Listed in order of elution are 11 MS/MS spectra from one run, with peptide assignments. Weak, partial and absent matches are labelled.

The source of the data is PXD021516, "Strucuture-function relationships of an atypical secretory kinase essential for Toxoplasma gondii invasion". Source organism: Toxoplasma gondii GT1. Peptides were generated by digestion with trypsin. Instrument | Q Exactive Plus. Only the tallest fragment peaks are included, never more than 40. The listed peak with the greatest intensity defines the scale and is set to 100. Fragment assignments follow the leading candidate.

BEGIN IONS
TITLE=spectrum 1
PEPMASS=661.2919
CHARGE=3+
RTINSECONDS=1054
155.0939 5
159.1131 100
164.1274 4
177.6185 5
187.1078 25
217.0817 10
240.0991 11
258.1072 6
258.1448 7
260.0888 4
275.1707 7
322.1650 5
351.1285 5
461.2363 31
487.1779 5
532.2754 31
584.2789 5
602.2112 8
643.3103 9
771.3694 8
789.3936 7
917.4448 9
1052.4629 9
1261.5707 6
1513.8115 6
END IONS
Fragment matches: 275.1707 y_2 +QK, 461.2363 y_4 +GE, 532.2754 y_5 +A, 917.4448 y_8 +EQQ, 187.1078 b_2 +SV, 258.1448 y_2-NH3, 643.3103 y_6-NH3, 771.3694 y_7-NH3, 159.1131 a_2, 217.0817 DT internal, 240.0991 EQ-H2O internal, 258.1072 EQ internal, 260.0888 GSD internal
Possible sequences:
1. SVDTGSGSDASTEQQAGEQK (90%)
Matched intensity: 79%; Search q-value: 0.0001; Source protein: Rhoptry neck protein RON4 (TGGT1_229010, S7WIC1)

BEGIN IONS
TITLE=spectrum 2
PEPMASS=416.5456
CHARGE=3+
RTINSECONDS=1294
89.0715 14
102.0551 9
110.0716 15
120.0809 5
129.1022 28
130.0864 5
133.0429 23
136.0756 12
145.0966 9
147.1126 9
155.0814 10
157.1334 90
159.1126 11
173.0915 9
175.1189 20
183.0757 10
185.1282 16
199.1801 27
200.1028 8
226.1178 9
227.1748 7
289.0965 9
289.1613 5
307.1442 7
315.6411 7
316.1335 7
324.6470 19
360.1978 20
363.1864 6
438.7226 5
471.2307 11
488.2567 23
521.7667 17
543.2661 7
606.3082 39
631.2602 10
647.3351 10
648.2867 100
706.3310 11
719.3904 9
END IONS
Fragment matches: 147.1126 y_1 +K, 307.1442 y_2 +C(cam), 543.2661 y_4 +HV, 706.3310 y_5 +Y, 438.7226 y_7++ +AV, 200.1028 b_2 +AQ, 129.1022 y_1-H2O, 130.0864 y_1-NH3, 183.0757 b_2-NH3, 110.0716 Imm-H, 133.0429 Imm-C(cam), 136.0756 Imm-Y
Possible sequences:
1. AQATAVYHVC(cam)K (90%)
Matched intensity: 21%; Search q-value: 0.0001; Source protein: Inosine-5'-monophosphate dehydrogenase (Q4VRV8)

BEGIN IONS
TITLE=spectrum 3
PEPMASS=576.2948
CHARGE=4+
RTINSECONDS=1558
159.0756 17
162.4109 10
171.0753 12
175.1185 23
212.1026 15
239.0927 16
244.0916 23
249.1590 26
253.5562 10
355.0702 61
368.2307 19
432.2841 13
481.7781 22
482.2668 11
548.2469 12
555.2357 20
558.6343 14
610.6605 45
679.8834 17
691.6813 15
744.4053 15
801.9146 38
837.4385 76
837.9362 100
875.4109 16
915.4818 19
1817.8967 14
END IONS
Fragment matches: 432.2841 y_7++, 679.8834 y_11++, 744.4053 y_12++ +E, 801.9146 y_13++ +D, 837.4385 y_14++ +A, 558.6343 y_14+++, 915.4818 y_16++ +GV, 610.6605 y_16+++, 691.6813 y_19+++ +DGA, 159.0756 b_2 +GT, 212.1026 b_3-H2O, 244.0916 ADG internal, 837.9362 y_14++ isotope
Possible sequences:
1. GTADGAGVADETHQEPRPPLRK (90%)
Matched intensity: 60%; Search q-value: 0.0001

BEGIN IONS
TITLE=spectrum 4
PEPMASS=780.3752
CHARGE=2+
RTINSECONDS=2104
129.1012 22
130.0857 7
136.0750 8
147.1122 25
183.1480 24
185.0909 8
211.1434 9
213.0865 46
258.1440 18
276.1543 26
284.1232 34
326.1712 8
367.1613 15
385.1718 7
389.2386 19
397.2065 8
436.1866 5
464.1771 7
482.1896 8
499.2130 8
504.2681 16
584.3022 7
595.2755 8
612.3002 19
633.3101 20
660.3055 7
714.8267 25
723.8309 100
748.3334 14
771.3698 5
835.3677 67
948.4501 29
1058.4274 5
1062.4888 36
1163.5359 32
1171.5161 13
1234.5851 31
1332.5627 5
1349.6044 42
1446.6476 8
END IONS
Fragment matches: 147.1122 y_1 +K, 276.1543 y_2 +E, 389.2386 y_3 +I, 504.2681 y_4 +D, 633.3101 y_5 +E, 748.3334 y_6 +D, 835.3677 y_7 +S, 948.4501 y_8 +L, 1062.4888 y_9 +N, 1163.5359 y_10 +T, 1234.5851 y_11 +A, 1349.6044 y_12 +D, 1446.6476 y_13 +P, 723.8309 y_13++, 211.1434 b_2 +IP, 326.1712 b_3 +D, 397.2065 b_4 +A, 612.3002 b_6 +TN, 1171.5161 b_11, 129.1012 y_1-H2O, 130.0857 y_1-NH3, 258.1440 y_2-H2O, 1332.5627 y_12-NH3, 714.8267 y_13-H2O++, 595.2755 b_6-NH3, 183.1480 a_2, 584.3022 a_6, 771.3698 prec-H2O++, 185.0909 PD-CO internal, 213.0865 PD internal, 284.1232 PDA internal, 385.1718 PDAT internal, 499.2130 PDATN internal
Possible sequences:
1. IPDATNLSDEDIEK (99%)
Matched intensity: 93%; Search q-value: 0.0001; Source protein: Protein kinase domain-containing protein (TGGT1_321650, S7VRX1)

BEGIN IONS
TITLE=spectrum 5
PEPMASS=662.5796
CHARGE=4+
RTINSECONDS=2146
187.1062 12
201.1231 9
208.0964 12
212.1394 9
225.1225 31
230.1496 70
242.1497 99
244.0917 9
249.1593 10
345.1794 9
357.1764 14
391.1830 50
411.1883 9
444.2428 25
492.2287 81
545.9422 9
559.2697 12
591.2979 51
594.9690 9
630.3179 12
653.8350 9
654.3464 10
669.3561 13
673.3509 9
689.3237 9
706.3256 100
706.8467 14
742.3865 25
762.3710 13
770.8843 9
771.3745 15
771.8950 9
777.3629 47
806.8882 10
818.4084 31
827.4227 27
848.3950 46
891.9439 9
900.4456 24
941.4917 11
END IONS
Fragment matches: 391.1830 y_3 +KDE, 492.2287 y_4 +T, 591.2979 y_5 +V, 706.3256 y_6 +D, 777.3629 y_7 +A, 848.3950 y_8 +A, 689.3237 y_13++, 242.1497 b_2 +LQ, 669.3561 b_6, 742.3865 b_13++, 900.4456 b_16++ +STQ, 225.1225 b_2-NH3, 827.4227 b_15-H2O++, 891.9439 b_16-NH3++, 201.1231 VT internal, 212.1394 TK-H2O internal, 230.1496 TK internal, 244.0917 QD internal, 345.1794 TKD internal, 357.1764 QDL internal, 444.2428 DVTK internal
Possible sequences:
1. LQQDLAVIDHHVNSTQAADVTKDE (90%)
Matched intensity: 77%; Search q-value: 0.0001; Source protein: Uncharacterized protein (TGGT1_252630, S7UN87)

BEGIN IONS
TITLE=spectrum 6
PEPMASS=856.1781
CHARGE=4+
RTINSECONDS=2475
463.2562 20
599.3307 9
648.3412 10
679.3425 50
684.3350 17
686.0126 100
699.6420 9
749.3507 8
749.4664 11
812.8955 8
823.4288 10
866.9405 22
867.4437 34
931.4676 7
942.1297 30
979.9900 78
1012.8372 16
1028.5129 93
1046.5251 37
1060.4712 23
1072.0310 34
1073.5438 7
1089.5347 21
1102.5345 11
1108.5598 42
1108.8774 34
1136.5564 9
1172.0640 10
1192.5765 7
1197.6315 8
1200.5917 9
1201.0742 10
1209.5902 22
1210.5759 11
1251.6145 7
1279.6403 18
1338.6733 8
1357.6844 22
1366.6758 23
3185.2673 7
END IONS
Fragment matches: 866.9405 y_16++, 931.4676 y_17++ +E, 979.9900 y_18++ +P, 1028.5129 y_19++ +P, 686.0126 y_19+++, 1072.0310 y_20++ +S, 1136.5564 y_21++ +E, 1172.0640 y_22++ +A, 1200.5917 y_23++ +G, 1012.8372 y_29+++, 1046.5251 y_30+++ +T, 599.3307 b_6, 1279.6403 b_13, 1366.6758 b_14 +S, 679.3425 b_7-NH3, 1338.6733 a_14, 867.4437 y_16++ isotope
Possible sequences:
1. VGQTGRPPQTGAESPPEGPSRPSYLSEGWAAVR (90%)
Matched intensity: 61%; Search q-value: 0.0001; Source protein: Transmembrane protein (TGGT1_217530, S7WHL7)

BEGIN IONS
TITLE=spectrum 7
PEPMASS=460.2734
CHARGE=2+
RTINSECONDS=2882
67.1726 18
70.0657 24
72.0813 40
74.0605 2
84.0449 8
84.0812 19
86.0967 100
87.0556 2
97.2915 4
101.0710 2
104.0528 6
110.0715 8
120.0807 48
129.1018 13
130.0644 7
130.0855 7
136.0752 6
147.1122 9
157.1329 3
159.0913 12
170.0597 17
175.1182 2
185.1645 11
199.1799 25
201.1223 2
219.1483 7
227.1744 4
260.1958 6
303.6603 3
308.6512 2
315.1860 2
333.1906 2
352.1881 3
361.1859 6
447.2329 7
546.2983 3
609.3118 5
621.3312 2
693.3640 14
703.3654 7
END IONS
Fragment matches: 147.1122 y_1 +K, 333.1906 y_2 +W, 447.2329 y_3 +N, 546.2983 y_4 +V, 693.3640 y_5 +F, 227.1744 b_2 +LL, 129.1018 y_1-H2O, 130.0855 y_1-NH3, 199.1799 a_2, 361.1859 FVN internal, 72.0813 Imm-V, 84.0812 Imm-K-NH3, 86.0967 Imm-L/I, 87.0556 Imm-N, 120.0807 Imm-F, 159.0913 Imm-W
Possible sequences:
1. LLFVNWK (95%)
Matched intensity: 66%; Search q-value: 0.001

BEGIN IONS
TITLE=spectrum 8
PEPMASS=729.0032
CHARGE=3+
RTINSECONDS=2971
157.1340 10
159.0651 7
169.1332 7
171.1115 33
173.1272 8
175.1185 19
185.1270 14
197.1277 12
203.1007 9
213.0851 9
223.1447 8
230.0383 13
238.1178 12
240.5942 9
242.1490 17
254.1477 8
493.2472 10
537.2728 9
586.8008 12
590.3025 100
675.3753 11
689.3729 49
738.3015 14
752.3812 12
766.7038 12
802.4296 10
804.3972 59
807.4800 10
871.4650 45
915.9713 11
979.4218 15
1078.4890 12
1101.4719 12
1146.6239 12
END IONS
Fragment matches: 175.1185 y_1 +R, 493.2472 y_4 +NFG, 590.3025 y_5 +P, 689.3729 y_6 +V, 804.3972 y_7 +D, 1101.4719 b_11-H2O, 169.1332 VP-CO internal, 197.1277 VP internal
Possible sequences:
1. MGEIC(cam)PGTVSSYVDVPNFGR (90%)
Matched intensity: 44%; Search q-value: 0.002; Source protein: Inner membrane complex protein 19 (TGGT1_217510, S7V1I0)

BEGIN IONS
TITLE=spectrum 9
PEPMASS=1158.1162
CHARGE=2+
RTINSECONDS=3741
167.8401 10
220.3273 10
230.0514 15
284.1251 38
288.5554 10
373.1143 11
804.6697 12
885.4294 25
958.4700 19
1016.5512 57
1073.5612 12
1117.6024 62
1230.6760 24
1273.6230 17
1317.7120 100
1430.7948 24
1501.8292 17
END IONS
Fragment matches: 1016.5512 y_9, 1117.6024 y_10 +T, 1230.6760 y_11 +I, 1317.7120 y_12 +S, 1430.7948 y_13 +I, 1501.8292 y_14 +A, 885.4294 b_9, 284.1251 b_3-H2O
Possible sequences:
1. DSVLDGLNAISITPTWTLSGVR (90%)
Matched intensity: 75%; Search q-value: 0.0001; Source protein: Inositol polyphosphate-related phosphatase domain-containing protein (TGGT1_202200, S7UVE2)

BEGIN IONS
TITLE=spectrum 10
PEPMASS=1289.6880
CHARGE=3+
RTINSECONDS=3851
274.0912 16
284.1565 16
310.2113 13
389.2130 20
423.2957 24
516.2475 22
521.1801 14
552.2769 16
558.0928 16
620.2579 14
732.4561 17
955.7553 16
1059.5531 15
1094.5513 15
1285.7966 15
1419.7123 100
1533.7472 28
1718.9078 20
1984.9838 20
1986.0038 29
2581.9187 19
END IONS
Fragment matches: 389.2130 y_4, 552.2769 y_5 +Y, 1094.5513 y_10, 1419.7123 y_13 +PEV, 1533.7472 y_14 +N, 310.2113 VPL internal, 423.2957 PLVL internal, 516.2475 PVSMT internal
Possible sequences:
1. VISSSGSDVPLVLLPVSMTPAVALNPEVQSVDLYGNAK (60%)

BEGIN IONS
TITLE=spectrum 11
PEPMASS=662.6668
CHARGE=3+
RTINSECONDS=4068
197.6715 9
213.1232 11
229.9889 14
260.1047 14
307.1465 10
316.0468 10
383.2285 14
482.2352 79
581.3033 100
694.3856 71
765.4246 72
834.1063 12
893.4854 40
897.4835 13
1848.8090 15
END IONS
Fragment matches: 482.2352 y_4, 581.3033 y_5 +V, 694.3856 y_6 +I, 765.4246 y_7 +A, 893.4854 y_8 +Q, 260.1047 MQ internal
Possible sequences:
1. SPDAVTFMLMQAIVGSYR (90%)
Matched intensity: 78%; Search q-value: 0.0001; Source protein: Putative peptidase M16 family potein (TGGT1_236210, S7W617)